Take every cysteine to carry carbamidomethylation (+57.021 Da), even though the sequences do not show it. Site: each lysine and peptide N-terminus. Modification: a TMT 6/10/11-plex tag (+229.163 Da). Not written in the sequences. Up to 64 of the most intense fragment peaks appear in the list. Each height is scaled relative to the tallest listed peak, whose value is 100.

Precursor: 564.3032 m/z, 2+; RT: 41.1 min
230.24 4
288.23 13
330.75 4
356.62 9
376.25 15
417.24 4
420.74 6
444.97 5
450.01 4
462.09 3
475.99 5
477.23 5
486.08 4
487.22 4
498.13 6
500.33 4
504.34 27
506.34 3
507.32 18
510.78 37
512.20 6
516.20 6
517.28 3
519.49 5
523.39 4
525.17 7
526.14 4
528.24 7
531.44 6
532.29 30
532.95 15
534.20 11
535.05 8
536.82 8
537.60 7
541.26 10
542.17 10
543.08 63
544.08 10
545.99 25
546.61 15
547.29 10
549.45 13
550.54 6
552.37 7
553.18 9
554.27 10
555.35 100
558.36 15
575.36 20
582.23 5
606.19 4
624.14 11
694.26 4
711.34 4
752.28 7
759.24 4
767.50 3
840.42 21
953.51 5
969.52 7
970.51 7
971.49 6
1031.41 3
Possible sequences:
  SQHEELR, strong, 90%
Mods: only the fixed ones
Formula: C44[13C]4H79N14[15N]O16
Intensity explained: 24%
Cleavages seen: 4 of 6
Residues the ladder does not order: S1-H3
Annotation:
230.24 4 n/a
288.23 13 y2
330.75 4 n/a
356.62 9 n/a
376.25 15 n/a
417.24 4 n/a
420.74 6 n/a
444.97 5 n/a
450.01 4 n/a
462.09 3 n/a
475.99 5 n/a
477.23 5 n/a
486.08 4 n/a
487.22 4 n/a
498.13 6 n/a
500.33 4 n/a
504.34 27 n/a
506.34 3 n/a
507.32 18 n/a
510.78 37 n/a
512.20 6 n/a
516.20 6 n/a
517.28 3 n/a
519.49 5 n/a
523.39 4 n/a
525.17 7 n/a
526.14 4 n/a
528.24 7 y4-H2O
531.44 6 n/a
532.29 30 n/a
532.95 15 n/a
534.20 11 n/a
535.05 8 n/a
536.82 8 n/a
537.60 7 n/a
541.26 10 n/a
542.17 10 n/a
543.08 63 n/a
544.08 10 n/a
545.99 25 n/a
546.61 15 n/a
547.29 10 n/a
549.45 13 n/a
550.54 6 n/a
552.37 7 n/a
553.18 9 n/a
554.27 10 a3
555.35 100 prec-H2O++
558.36 15 n/a
575.36 20 n/a
582.23 5 b3
606.19 4 n/a
624.14 11 n/a
694.26 4 b4-NH3
711.34 4 b4
752.28 7 n/a
759.24 4 n/a
767.50 3 n/a
840.42 21 b5
953.51 5 b6
969.52 7 n/a
970.51 7 n/a
971.49 6 n/a
1031.41 3 n/a

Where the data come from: The origin of the sample is Rattus norvegicus. Sample conditions: strain: Han Wistar (RjHan:WI); time: 12 weeks on diet; diet: CDAA and CSAA animals mixed in one TMT plex. The protease here was trypsin. Tandem mass spectra were obtained on Orbitrap Fusion Lumos by means of CID fragmentation. Expect fragment mass errors of up to 0.5 m/z.